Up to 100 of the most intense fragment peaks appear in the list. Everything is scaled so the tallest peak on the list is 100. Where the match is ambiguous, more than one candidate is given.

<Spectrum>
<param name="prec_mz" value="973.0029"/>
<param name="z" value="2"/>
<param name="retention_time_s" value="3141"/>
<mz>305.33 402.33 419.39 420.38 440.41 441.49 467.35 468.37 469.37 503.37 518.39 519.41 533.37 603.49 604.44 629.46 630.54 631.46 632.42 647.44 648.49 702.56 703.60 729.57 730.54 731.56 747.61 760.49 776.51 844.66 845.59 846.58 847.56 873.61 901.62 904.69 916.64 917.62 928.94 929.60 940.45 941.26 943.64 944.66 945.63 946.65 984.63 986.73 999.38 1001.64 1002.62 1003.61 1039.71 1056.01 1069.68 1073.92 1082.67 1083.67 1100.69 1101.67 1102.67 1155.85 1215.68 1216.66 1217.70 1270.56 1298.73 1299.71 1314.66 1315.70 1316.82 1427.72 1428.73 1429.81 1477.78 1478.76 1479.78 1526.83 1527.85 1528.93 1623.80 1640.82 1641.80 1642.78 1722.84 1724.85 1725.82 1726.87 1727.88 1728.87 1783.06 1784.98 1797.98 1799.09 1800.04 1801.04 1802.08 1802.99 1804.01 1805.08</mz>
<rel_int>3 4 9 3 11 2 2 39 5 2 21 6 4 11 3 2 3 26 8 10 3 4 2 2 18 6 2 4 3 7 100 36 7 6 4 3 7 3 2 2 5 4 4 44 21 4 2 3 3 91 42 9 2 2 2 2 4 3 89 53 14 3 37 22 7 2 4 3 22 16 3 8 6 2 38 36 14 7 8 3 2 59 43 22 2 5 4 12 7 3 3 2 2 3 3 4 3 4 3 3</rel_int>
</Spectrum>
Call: (itraq8)-YYVDVPQEEVPFR
Confidence in the match: 99%
Chemical formula: C84[13C]7H133N20[15N]O26 | Monoisotopic mass: 1943.9936 Da | Matched intensity: 73% | Cleavages seen: 10 of 12 | Stretches of unproven order: P11-R13
Assigned peaks:
  419.39 y3 +PFR
  518.39 y4 +V
  647.44 y5 +E
  776.51 y6 +E
  904.69 y7 +Q
  1001.64 y8 +P
  1100.69 y9 +V
  1215.68 y10 +D
  1314.66 y11 +V
  1477.78 y12 +Y
  468.37 b1 +(itraq8)-Y
  631.46 b2 +Y
  730.54 b3 +V
  845.59 b4 +D
  944.66 b5 +V
  1298.73 b8 +PQE
  1427.72 b9 +E
  1526.83 b10 +V
  305.33 y2-17
  402.33 y3-17
  629.46 y5-18
  984.63 y8-17
  1082.67 y9-18
  440.41 a1
  603.49 a2
  702.56 a3
  916.64 a5
  420.38 y3 13C
  469.37 b1 13C
  519.41 y4 13C
  632.42 b2 13C
  648.49 y5 13C
  731.56 b3 13C
  846.58 b4 13C
  945.63 b5 13C
  1002.62 y8 13C
  1101.67 y9 13C
  1216.66 y10 13C
  1299.71 b8 13C
  1315.70 y11 13C
  1428.73 b9 13C
  1478.76 y12 13C
  1527.85 b10 13C

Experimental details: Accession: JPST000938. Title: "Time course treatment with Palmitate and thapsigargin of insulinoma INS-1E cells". Species of origin: Rattus rattus. Sample conditions: material: INS-1E insulinoma cells; strain: INS-1E. Proteolysis: trypsin. MS/MS on LTQ Orbitrap Velos, fragmentation by CID. The fragment scans are low resolution (about ±0.5 m/z).